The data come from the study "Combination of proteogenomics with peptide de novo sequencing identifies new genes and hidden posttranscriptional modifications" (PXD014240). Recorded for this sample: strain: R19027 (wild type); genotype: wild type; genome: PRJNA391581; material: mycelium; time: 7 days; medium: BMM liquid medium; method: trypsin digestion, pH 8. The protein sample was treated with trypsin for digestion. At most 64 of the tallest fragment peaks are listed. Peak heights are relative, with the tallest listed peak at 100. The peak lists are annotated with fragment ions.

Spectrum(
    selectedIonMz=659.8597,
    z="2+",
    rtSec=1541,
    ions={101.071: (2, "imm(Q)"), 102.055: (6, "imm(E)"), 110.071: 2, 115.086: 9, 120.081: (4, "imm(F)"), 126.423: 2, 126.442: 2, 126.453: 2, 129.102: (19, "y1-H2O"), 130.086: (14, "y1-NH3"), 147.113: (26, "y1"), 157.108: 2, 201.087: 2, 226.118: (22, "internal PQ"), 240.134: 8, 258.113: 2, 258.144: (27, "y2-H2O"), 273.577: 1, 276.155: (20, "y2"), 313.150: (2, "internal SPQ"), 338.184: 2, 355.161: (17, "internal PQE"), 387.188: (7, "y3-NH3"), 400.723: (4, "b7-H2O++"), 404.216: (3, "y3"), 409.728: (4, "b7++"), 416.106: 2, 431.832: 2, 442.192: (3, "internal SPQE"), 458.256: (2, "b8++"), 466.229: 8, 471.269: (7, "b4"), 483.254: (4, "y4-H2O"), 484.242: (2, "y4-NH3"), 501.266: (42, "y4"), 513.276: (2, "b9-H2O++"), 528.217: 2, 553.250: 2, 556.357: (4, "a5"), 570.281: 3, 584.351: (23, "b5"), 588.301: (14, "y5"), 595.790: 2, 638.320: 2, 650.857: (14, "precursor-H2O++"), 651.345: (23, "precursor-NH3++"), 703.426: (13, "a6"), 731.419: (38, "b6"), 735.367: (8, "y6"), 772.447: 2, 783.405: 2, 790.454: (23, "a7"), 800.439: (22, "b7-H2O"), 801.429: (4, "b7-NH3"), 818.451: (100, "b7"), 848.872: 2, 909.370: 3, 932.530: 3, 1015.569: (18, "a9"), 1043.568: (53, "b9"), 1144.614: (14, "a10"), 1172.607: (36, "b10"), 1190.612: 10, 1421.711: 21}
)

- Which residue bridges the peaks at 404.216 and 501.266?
  They sit 97.050 apart, and that matches proline (P) (residue mass 97.053).

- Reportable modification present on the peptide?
  No.

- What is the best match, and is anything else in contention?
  {"RLNSIFSPQEK": "secure"}

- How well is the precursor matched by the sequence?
  The computed m/z is 659.8593; the error is therefore +0.6 ppm.